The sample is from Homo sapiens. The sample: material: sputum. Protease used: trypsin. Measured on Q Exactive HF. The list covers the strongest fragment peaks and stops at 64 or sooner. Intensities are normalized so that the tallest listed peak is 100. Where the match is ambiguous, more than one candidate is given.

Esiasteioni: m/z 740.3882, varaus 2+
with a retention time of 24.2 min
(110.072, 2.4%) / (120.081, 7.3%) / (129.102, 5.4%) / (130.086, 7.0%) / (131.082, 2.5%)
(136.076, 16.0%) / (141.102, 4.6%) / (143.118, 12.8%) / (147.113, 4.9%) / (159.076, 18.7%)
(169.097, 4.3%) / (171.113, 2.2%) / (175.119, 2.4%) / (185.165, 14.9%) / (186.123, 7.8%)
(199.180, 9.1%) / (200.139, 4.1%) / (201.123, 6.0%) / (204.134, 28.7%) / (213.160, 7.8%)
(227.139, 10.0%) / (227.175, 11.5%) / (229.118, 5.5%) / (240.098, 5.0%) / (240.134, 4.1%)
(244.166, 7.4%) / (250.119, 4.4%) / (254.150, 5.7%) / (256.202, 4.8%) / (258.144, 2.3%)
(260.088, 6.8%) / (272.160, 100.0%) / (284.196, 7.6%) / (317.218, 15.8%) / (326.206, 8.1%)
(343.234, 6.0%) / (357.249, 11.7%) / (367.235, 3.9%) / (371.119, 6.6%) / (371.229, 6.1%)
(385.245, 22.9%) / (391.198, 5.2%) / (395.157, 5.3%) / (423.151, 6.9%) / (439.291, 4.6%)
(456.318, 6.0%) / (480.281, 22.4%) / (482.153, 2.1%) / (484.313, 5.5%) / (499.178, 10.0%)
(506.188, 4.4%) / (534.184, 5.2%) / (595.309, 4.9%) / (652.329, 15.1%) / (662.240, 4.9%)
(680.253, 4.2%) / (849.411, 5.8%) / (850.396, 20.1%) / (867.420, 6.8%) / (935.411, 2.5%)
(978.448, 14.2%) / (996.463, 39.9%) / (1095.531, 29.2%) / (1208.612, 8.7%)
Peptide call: not identified